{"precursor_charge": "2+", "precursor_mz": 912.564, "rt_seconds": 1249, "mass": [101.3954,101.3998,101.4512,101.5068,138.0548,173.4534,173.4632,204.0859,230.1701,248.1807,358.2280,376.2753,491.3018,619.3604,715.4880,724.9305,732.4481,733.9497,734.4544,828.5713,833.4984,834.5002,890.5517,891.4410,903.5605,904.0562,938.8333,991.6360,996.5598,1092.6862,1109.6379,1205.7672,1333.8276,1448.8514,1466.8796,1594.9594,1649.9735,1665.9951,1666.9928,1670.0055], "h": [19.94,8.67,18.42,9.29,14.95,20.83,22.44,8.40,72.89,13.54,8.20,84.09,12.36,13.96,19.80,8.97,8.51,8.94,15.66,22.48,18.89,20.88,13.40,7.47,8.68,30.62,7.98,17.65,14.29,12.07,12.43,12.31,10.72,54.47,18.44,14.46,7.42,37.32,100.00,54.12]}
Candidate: (+229.16)-QK(+229.16)LYTLQDK(+229.16)
Reliability: 0.99
Close rivals: nothing close
Formula: C75[13C]12H145N16[15N]3O22
Matched intensity: 55%
Source protein: Fatty acid synthase (FASN, P49327)
Position in protein: 1064-1072
Labelled peaks: {"whole tag": 230.1701, "b1+": 358.2280, "y1+": 376.2753, "y2+": 491.3018, "y3+": 619.3604, "b2+": 715.4880, "b8++": 724.9305, "y4+": 732.4481, "y8++": 733.9497, "y8++ 13C": 734.4544, "b3+": 828.5713, "y5+": 833.4984, "precursor-H2O++": 903.5605, "precursor-NH3++": 904.0562, "b4+": 991.6360, "y6+": 996.5598, "b5+": 1092.6862, "y7+": 1109.6379, "b6+": 1205.7672, "b7+": 1333.8276, "b8+": 1448.8514, "y8+": 1466.8796}

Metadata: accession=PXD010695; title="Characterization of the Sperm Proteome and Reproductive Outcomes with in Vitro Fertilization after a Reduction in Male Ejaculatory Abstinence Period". Species: Homo sapiens. The sample: material: sperm from semen; clinical group: normal. Cleaved with trypsin. Instrument and fragmentation method: Orbitrap Fusion, HCD.